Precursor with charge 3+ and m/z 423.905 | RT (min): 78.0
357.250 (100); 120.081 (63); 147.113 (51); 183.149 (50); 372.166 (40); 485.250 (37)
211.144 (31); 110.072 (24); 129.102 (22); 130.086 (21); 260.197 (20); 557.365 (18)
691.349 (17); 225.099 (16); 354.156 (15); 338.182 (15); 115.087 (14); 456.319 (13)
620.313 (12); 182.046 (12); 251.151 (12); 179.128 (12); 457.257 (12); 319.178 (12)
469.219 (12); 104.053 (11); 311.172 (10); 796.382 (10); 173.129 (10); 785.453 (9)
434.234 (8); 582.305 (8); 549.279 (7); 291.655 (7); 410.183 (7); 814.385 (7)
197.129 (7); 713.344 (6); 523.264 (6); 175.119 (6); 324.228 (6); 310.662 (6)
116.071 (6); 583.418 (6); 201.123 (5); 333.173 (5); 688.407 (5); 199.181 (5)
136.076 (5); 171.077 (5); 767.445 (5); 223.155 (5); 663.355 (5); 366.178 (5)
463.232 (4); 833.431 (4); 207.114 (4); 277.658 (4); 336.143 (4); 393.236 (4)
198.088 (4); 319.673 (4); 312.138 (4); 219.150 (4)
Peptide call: FSHLPMTVPIK
Posterior probability: 99%
Modifications: none; Cleavage: one end was not made by the enzyme; Order not shown by the fragments: F1-H3
Peak identities: 147.113 [y1], 260.197 [y2], 357.250 [y3], 179.128 [y3²⁺], 456.319 [y4], 557.365 [y5], 688.407 [y6], 785.453 [y7], 393.236 [y7²⁺], 372.166 [b3], 485.250 [b4], 582.305 [b5], 291.655 [b5²⁺], 713.344 [b6], 814.385 [b7], 129.102 [y1-H2O], 130.086 [y1-NH3], 767.445 [y7-H2O], 354.156 [b3-H2O], 796.382 [b7-H2O], 207.114 [a2], 457.257 [a4], 173.129 [internal TV-CO], 183.149 [internal LP-CO], 197.129 [internal VP], 201.123 [internal TV], 211.144 [internal LP], 223.155 [internal HL-CO], 225.099 [internal SH], 251.151 [internal HL], 338.182 [internal SHL], 104.053 [imm. M], 110.072 [imm. H], 120.081 [imm. F]

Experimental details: The proteins were cleaved with trypsin. The technique used to fragment the peptides was HCD.